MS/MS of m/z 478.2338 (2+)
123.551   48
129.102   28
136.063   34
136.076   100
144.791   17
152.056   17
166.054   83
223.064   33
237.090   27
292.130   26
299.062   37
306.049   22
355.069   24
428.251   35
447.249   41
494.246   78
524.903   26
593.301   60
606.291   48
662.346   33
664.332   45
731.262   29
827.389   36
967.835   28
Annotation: 166.05 is y1 | 237.09 is y2 | 593.30 is y5 | 664.33 is y6 | 827.39 is y7 | 292.13 is b3 | 606.29 is b6 | 428.25 is int AKDL | 136.08 is immonium Y
Proposed sequence: GAYAKDLAM[Oxidation]
Posterior probability: 0.99
Molecular formula: C41H66N10O14S; Monoisotopic mass: 954.4481 Da; Precursor mass error: +5.2 ppm; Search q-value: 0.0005; Residues the ladder does not order: G1-A2, K5-D6

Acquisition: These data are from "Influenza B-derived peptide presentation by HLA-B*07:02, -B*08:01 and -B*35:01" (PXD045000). Sample: Homo sapiens. Experimental condition: strain: C1R.B*35:01; material: B-lymphoblastoid cells; genotype: transfected with HLA-B*35:01; treatment: uninfected; extract: HLA class I peptides immunopurified with W6/32 antibody; fraction: pool 4. The workflow contained no protease digestion step. Mass spectrometer: Q Exactive.